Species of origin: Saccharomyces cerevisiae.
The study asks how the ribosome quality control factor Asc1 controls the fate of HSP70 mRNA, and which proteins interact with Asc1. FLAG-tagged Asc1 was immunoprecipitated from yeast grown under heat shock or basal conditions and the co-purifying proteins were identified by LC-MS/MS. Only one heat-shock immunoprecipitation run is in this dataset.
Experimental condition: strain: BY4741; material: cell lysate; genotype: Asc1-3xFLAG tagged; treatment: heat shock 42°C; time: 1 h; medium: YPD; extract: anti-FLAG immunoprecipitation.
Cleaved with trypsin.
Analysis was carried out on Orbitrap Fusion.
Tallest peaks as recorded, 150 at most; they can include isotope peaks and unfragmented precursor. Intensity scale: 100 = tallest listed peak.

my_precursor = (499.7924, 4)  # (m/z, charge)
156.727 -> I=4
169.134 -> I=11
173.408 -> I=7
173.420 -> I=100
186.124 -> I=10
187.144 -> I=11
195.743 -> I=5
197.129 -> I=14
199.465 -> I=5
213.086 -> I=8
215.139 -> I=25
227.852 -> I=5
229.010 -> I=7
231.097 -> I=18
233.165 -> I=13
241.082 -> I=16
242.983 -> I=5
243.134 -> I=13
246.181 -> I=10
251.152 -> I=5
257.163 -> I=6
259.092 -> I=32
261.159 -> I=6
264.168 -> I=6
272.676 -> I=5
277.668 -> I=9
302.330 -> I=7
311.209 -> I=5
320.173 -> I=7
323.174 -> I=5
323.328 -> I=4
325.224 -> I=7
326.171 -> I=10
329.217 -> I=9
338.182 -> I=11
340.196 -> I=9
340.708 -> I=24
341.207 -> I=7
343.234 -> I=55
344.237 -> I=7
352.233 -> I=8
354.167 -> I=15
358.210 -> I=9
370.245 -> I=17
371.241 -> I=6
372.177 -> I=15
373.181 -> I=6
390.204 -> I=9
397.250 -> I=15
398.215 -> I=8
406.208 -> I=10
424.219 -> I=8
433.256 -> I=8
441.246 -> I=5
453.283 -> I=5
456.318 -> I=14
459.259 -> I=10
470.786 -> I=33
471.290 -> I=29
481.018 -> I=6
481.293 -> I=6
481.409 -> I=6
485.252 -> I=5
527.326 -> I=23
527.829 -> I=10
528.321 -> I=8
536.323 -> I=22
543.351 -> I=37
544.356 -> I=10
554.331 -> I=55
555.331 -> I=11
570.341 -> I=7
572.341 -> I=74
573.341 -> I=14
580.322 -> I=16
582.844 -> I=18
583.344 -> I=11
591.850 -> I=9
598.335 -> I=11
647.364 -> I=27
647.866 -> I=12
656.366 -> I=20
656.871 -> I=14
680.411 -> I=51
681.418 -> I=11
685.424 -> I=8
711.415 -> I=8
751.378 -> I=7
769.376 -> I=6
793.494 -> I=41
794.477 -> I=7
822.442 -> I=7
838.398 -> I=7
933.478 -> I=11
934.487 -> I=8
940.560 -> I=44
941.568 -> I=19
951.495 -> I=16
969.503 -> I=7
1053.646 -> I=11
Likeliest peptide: AGKITTIEEIFLHSLPVK
P(correct): 99%
PTMs: none; Formula: C93H154N22O26; Precursor error: +0.0 ppm; Matched intensity: 70%; Backbone bonds with an ion: 13 of 17; From protein: Small ribosomal subunit protein uS5 (RPS2, P25443); Species: Saccharomyces cerevisiae; Observed mass: 1995.140 Da; Order not shown by the fragments: A1-K3, V17-K18
Matched peaks: 246.181: y2; 343.234: y3; 456.318: y4; 543.351: y5; 680.411: y6; 340.708: y6^2+; 793.494: y7; 397.250: y7^2+; 940.560: y8; 470.786: y8^2+; 1053.646: y9; 527.326: y9^2+; 591.850: y10^2+; 656.366: y11^2+; 257.163: b3; 370.245: b4; 572.341: b6; 685.424: b7; 325.224: y3-18; 582.844: y10-18^2+; 647.364: y11-18^2+; 352.233: b4-18; 453.283: b5-18; 554.331: b6-18; 277.668: b6-18^2+; 169.134: internal-PV-28; 186.124: internal-GK; 187.144: internal-IT-28; 197.129: internal-PV; 215.139: internal-IT; 231.097: internal-EE-28; 233.165: internal-IF-28; 241.082: internal-EE-18; 243.134: internal-IE; 251.152: internal-LH; 259.092: internal-EE; 261.159: internal-IF; 320.173: internal-LHS-18; 338.182: internal-LHS; 354.167: internal-IEE-18; 372.177: internal-IEE; 390.204: internal-EIF; 485.252: internal-FLHS; 341.207: y6^2+ 13C; 344.237: y3 13C; 373.181: internal-IEE 13C; 471.290: y8^2+ 13C; 527.829: y9^2+ 13C; 544.356: y5 13C; 555.331: b6-18 13C; 573.341: b6 13C; 583.344: y10-18^2+ 13C; 647.866: y11-18^2+ 13C; 656.871: y11^2+ 13C; 681.418: y6 13C; 941.568: y8 13C